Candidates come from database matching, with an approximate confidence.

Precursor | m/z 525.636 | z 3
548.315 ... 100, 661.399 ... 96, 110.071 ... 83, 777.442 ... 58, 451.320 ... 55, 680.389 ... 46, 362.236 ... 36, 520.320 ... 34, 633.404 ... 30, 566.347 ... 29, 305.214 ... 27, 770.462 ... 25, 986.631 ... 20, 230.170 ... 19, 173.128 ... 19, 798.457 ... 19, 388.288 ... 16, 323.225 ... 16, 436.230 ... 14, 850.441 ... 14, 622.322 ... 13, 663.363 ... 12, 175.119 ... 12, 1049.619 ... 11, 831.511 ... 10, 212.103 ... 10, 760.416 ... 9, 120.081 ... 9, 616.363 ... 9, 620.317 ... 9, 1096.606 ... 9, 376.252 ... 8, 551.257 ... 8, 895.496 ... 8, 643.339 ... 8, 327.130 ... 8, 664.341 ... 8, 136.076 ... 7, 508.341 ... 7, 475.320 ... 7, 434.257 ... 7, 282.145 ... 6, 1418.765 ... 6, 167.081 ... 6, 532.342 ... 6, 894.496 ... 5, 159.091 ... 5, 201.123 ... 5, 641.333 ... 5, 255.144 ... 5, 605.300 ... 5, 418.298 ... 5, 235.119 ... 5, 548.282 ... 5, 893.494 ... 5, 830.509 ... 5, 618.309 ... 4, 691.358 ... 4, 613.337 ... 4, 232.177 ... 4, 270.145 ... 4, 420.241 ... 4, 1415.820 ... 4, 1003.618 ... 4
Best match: (tmtpro)-GWLHPNDK(tmtpro) - firm, 99%
Mods: a TMTpro tag on the N-terminus and a TMTpro tag on K8
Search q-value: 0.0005
Protein: SHC-transforming protein 1 (Shc1, P98083)
Position in protein: 147-154
Precursor neutral mass: 1573.886 Da
Ions assigned:
451.320  y1
566.347  y2
680.389  y3
777.442  y4
362.236  b1
548.315  b2
661.399  b3
798.457  b4
663.363  y3-NH3
760.416  y4-NH3
520.320  a2
633.404  a3
770.462  a4
212.103  int(PN)
235.119  int(HP)
327.130  int(PND)
110.071  Imm-H
159.091  Imm-W
305.214  intact tag

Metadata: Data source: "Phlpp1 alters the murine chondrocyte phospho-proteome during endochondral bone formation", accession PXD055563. The sample under study is from Mus musculus. Sample details: material: chondrocytes; extract: total protein (unenriched); fraction: 01. The protein sample was treated with trypsin for digestion. Source instrument: Orbitrap Fusion Lumos.